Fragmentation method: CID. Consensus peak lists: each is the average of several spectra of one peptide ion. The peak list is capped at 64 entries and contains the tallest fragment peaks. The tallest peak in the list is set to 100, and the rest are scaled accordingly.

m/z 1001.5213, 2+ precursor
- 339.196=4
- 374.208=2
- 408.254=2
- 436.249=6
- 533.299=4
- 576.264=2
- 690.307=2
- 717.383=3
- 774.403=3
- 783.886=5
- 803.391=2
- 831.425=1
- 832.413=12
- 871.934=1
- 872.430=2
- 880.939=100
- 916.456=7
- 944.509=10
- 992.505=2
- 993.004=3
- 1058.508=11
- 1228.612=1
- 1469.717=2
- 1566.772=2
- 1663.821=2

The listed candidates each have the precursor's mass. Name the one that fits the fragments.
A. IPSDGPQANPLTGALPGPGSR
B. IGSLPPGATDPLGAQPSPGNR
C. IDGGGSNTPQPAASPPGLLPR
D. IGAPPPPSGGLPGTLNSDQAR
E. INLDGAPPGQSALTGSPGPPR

D (IGAPPPPSGGLPGTLNSDQAR).

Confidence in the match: confident, 99%
Interpreted peaks:
374.208,y3
576.264,y5
690.307,y6
803.391,y7
1058.508,y10
1228.612,y12
1469.717,y15
1566.772,y16
783.886,y16^2
1663.821,y17
832.413,y17^2
880.939,y18^2
916.456,y19^2
339.196,b4
436.249,b5
533.299,b6
717.383,b8
774.403,b9
831.425,b10
944.509,b11
871.934,y18-H2O^2
872.430,y18-NH3^2
408.254,a5
992.505,precursor-H2O^2
993.004,precursor-NH3^2